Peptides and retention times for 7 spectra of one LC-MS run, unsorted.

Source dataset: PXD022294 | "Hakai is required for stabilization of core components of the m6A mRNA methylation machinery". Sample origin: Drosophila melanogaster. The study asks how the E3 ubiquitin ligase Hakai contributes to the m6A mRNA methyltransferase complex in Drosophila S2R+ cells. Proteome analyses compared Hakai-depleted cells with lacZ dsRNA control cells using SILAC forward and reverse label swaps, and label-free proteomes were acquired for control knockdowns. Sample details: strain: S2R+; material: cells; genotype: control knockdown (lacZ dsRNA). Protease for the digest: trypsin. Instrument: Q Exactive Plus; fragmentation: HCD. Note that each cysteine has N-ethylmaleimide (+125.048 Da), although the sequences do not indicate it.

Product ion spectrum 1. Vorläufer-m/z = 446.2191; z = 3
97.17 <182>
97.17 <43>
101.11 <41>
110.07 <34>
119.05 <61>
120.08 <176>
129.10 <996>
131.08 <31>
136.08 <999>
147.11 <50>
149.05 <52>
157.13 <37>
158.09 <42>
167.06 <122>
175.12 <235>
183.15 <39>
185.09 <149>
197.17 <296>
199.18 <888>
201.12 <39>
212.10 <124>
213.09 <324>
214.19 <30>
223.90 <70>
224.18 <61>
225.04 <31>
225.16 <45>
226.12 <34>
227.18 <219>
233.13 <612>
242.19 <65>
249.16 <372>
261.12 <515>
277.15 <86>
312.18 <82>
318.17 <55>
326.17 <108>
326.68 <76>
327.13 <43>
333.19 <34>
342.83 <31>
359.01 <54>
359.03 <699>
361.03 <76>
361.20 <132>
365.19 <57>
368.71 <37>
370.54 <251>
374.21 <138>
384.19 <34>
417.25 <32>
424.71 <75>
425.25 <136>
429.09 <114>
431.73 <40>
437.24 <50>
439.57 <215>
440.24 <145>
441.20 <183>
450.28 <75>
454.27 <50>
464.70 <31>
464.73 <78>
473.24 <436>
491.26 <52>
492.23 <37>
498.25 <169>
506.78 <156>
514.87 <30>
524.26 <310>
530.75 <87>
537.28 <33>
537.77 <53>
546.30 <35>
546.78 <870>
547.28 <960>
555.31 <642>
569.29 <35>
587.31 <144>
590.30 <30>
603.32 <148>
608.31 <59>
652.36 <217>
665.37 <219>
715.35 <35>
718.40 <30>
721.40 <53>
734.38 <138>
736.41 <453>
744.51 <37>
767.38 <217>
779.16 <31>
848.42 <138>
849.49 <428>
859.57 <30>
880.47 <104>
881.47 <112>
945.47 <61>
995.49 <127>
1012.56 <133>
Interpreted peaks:
175.12 y1 +R
312.18 y2 +H
440.24 y3 +Q
587.31 y4 +F
734.38 y5 +F
848.42 y6 +N
424.71 y6^2
945.47 y7 +P
473.24 y7^2
530.75 y8^2 +D
277.15 b2 +YL
158.09 y1-NH3
569.29 y4-H2O
464.73 y7-NH3^2
249.16 a2
110.07 imm. H
120.08 imm. F
136.08 imm. Y
Call: YLDPNFFQHR (0.99)
Probable second peptide in the scan: KLPDLDKYWR, 3+, precursor 445.25. Ions: b2 242.19, y2 361.20, b4 454.27, y3 524.26, y4 652.36, y5 767.38, y6 880.47, y7 995.49
Recorded at 123.8 min

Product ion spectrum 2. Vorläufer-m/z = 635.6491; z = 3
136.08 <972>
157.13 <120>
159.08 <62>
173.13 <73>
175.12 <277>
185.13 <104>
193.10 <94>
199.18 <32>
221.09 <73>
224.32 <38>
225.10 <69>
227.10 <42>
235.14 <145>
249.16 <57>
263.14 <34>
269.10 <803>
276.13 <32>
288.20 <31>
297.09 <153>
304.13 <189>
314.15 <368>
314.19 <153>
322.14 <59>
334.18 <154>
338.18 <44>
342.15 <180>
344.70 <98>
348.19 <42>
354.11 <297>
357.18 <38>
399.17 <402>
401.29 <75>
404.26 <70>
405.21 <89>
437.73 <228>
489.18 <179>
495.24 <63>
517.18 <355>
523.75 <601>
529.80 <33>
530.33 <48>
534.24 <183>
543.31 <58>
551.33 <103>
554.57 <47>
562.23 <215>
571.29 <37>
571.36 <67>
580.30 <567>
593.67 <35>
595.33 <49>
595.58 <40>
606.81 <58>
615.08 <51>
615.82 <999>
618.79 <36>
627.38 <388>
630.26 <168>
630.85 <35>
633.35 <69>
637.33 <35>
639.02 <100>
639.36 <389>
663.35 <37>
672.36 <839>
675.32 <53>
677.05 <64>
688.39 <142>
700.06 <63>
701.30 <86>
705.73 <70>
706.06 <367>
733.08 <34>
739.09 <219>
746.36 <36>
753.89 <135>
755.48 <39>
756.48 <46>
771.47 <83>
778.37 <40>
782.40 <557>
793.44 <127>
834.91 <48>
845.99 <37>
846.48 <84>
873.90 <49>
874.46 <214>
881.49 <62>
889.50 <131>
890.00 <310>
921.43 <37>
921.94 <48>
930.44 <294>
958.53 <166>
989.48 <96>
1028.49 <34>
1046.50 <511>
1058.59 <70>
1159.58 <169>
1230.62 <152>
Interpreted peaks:
175.12 y1 +R
404.26 y3 +TK
551.33 y4 +F
688.39 y5 +H
344.70 y5^2
874.46 y7 +GE
437.73 y7^2
989.48 y8 +D
495.24 y8^2
1046.50 y9 +G
523.75 y9^2
1159.58 y10 +I
580.30 y10^2
1230.62 y11 +A
615.82 y11^2
672.36 y12^2 +L
753.89 y13^2 +Y
782.40 y14^2 +G
342.15 b2 +CL
399.17 b3 +G
562.23 b4 +Y
675.32 b5 +L
746.36 b6 +A
1028.49 y9-H2O
571.29 y10-H2O^2
606.81 y11-H2O^2
663.35 y12-H2O^2
314.15 a2
534.24 a4
157.13 int LA-CO
185.13 int LA
193.10 int GY-CO
221.09 int GY
334.18 int LGY
348.19 int YLA
357.18 int AIGD
405.21 int GYLA
136.08 imm. Y
Call: CLGYLAIGDGEHFTKR (0.99)
Probable second peptide in the scan: GTYVSIHSSGFRDFLLKPEILR, 4+, precursor 634.60. Ions: b2 159.08, y2 288.20, b3 322.14, y3 401.29, y4 530.33, y5 627.38, y6 755.48
Recorded at 175.3 min

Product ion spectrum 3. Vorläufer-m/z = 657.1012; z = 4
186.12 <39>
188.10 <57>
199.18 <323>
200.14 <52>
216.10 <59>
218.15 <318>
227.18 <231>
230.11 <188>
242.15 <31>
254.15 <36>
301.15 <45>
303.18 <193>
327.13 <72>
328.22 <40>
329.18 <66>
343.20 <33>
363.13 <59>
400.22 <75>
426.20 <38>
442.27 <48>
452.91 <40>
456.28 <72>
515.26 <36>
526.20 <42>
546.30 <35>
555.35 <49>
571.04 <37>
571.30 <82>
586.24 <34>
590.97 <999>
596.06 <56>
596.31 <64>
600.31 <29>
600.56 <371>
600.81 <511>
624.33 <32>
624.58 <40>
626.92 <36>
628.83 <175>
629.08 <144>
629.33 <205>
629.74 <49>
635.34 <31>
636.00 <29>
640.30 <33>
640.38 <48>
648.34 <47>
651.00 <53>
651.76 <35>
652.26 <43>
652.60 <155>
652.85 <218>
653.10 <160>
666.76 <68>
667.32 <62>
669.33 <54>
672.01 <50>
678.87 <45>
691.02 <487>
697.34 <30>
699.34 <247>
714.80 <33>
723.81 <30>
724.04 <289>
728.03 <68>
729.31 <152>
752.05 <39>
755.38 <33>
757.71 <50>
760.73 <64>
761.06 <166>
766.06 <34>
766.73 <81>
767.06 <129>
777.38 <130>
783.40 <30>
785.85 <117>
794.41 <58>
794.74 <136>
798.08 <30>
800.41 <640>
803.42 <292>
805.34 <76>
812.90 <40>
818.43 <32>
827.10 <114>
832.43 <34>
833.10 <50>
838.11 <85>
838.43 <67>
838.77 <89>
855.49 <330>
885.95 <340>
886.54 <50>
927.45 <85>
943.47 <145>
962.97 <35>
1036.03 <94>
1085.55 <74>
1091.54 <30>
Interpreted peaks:
218.15 y2 +AK
600.81 y10^2
678.87 y11^2 +R
452.91 y11^3
885.95 y15^2
590.97 y15^3
943.47 y16^2 +D
672.01 y17^3 +K
1036.03 y18^2 +G
691.02 y18^3
1085.55 y19^2 +V
724.04 y19^3
766.73 y20^3 +Q
800.41 y21^3 +T
600.56 y21^4
838.11 y22^3 +L
628.83 y22^4
227.18 b2 +IL
328.22 b3 +T
456.28 b4 +Q
555.35 b5 +V
855.49 b8 +GKD
635.34 b12^2
803.42 b21^3
827.10 b22^3 +A
200.14 y2-H2O
329.18 y3-H2O
199.18 a2
652.60 precursor-H2O^4
652.85 precursor-NH3^4
186.12 int GK
230.11 int TQ
242.15 int QL
301.15 int GKD
343.20 int LTQ
400.22 int VGKD
442.27 int LTQV
629.08 y22^4 13C
629.33 y22^4 13C2
653.10 precursor-NH3^4 13C
767.06 y20^3 13C
Call: ILTQVGKDPTTDRPTQLREEEAK (0.99)
Recorded at 82.3 min

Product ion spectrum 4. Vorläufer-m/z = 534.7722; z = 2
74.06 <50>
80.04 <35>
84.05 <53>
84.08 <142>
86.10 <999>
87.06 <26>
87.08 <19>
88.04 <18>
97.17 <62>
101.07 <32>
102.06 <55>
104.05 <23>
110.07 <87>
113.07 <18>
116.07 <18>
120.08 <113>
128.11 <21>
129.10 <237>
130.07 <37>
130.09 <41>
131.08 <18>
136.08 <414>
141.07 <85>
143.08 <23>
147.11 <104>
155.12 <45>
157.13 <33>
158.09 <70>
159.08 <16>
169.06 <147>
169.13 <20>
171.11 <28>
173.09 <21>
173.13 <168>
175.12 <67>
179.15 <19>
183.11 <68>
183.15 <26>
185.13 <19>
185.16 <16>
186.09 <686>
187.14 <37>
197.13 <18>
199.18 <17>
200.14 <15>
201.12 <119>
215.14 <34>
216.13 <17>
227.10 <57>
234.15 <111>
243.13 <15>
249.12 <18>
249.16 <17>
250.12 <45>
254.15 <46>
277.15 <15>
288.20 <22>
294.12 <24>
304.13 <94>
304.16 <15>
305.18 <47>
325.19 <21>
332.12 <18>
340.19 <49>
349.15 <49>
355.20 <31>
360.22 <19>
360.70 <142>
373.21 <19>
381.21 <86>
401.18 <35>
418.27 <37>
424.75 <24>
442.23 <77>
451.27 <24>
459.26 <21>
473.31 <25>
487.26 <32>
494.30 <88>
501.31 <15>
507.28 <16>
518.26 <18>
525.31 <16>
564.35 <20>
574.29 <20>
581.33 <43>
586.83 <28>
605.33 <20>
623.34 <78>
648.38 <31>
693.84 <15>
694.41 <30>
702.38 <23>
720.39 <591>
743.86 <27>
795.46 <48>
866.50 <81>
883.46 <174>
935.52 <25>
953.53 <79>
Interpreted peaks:
147.11 y1 +K
234.15 y2 +S
381.21 y3 +F
494.30 y4 +L
623.34 y5 +E
720.39 y6 +P
360.70 y6^2
883.46 y7 +Y
442.23 y7^2
186.09 b2 +AN
349.15 b3 +Y
129.10 y1-H2O
130.09 y1-NH3
216.13 y2-H2O
605.33 y5-H2O
702.38 y6-H2O
169.06 b2-NH3
332.12 b3-NH3
158.09 a2
215.14 int EL-CO
227.10 int PE
243.13 int EL
340.19 int PEL
487.26 int PELF
574.29 int PELFS
84.05 imm. E-H2O
84.08 imm. K-NH3
86.10 imm. L/I
87.06 imm. N
102.06 imm. E
120.08 imm. F
136.08 imm. Y
Call: ANYPELFSK (0.99)
Probable second peptide in the scan: LSATLYLASK, 2+, precursor 533.81. Ions: b2 201.12, y3 305.18, b4 373.21, y4 418.27, y5 581.33, y6 694.41, y7 795.46, y8 866.50, y9 953.53
Recorded at 114.0 min

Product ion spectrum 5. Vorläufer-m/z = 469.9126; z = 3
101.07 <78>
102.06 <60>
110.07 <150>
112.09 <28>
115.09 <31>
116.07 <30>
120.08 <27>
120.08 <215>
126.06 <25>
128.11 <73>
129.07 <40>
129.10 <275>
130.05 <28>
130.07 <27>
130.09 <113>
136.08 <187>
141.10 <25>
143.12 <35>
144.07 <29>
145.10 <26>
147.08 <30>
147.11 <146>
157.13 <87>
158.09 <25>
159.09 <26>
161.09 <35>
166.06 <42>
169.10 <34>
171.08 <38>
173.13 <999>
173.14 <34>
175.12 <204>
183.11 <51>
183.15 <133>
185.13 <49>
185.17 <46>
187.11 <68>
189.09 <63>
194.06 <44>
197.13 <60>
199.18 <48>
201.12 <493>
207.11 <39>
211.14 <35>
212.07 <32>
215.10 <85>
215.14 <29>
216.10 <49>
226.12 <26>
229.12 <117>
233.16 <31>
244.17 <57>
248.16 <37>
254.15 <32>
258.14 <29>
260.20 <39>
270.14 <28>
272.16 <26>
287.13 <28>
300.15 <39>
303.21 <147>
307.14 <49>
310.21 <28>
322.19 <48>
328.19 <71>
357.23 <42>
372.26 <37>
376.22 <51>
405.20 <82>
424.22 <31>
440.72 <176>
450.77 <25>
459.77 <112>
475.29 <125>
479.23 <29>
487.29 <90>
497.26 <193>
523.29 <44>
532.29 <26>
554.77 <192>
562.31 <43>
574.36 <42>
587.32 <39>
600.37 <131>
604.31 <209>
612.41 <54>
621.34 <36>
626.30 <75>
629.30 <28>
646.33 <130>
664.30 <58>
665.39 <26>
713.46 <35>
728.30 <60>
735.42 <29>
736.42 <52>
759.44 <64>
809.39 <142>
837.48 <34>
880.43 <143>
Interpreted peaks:
175.12 y1 +R
303.21 y2 +K
646.33 y5 +NND
809.39 y6 +Y
405.20 y6^2
880.43 y7 +A
440.72 y7^2
497.26 y8^2 +L
554.77 y9^2 +D
604.31 y10^2 +V
201.12 b2 +SL
158.09 y1-NH3
629.30 y5-NH3
183.11 b2-H2O
173.13 a2
157.13 int LA-CO
185.13 int LA
187.11 int VD-CO
215.10 int VD
229.12 int DL
300.15 int DLA
328.19 int LVD
112.09 imm. R-NH3
136.08 imm. Y
Call: SLVDLAYNNDKR (0.99)
Recorded at 101.0 min

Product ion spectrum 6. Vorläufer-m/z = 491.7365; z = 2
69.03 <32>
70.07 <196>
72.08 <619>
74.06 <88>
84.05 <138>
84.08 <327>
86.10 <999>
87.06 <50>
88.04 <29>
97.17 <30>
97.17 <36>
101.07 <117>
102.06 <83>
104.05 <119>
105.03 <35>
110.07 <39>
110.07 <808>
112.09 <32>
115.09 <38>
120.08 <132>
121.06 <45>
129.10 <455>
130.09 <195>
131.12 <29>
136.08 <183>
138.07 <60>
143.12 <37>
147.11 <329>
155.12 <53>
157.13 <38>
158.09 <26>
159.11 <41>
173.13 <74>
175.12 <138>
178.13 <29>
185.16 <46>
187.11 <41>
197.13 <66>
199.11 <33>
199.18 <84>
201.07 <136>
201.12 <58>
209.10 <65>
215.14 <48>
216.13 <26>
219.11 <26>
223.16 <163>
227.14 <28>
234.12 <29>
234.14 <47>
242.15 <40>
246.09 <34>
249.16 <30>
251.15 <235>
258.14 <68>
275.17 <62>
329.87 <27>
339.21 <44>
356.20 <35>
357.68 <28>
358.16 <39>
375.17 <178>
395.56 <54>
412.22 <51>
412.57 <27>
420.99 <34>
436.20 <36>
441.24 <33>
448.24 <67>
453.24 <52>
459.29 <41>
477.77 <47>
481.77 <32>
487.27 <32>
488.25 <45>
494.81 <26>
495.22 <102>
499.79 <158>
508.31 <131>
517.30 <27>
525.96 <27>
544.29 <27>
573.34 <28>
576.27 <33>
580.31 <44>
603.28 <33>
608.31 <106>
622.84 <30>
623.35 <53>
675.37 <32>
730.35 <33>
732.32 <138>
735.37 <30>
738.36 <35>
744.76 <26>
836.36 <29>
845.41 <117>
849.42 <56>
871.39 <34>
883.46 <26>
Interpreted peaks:
147.11 y1 +K
375.17 y2 +C
488.25 y3 +I
603.28 y4 +D
732.32 y5 +E
845.41 y6 +L
251.15 b2 +HL
495.22 b4 +ED
608.31 b5 +I
836.36 b6 +C
129.10 y1-H2O
130.09 y1-NH3
223.16 a2
580.31 a5
358.16 int LED
84.05 imm. E-H2O
84.08 imm. K-NH3
86.10 imm. L/I
88.04 imm. D
102.06 imm. E
110.07 imm. H
Call: HLEDICK (0.99)
Recorded at 74.9 min

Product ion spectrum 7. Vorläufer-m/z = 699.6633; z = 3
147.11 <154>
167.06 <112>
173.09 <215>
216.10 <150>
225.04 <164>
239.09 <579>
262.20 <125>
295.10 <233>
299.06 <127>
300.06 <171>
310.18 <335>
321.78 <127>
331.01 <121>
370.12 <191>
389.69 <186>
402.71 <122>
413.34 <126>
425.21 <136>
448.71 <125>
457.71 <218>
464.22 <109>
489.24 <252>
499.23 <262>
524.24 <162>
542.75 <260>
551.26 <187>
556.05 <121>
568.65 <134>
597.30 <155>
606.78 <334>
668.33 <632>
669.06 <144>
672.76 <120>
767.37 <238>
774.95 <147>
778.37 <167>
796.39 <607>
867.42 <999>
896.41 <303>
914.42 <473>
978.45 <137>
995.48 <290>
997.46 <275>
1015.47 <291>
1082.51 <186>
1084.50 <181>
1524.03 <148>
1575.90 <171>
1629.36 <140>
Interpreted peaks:
147.11 y1 +K
310.18 y2 +Y
668.33 y5 +TQE
796.39 y6 +Q
867.42 y7 +A
995.48 y8 +Q
1082.51 y9 +S
173.09 b2 +TA
597.30 b6
914.42 b9 +STE
457.71 b9^2
1015.47 b10 +T
778.37 y6-H2O
389.69 y6-H2O^2
425.21 y7-H2O^2
978.45 y8-NH3
489.24 y8-H2O^2
767.37 b8-H2O
896.41 b9-H2O
448.71 b9-H2O^2
997.46 b10-H2O
499.23 b10-H2O^2
542.75 b11-H2O^2
606.78 b12-H2O^2
216.10 int SQ
Call: TASLHSSTETSQAQTQEYK (0.99)
Recorded at 49.1 min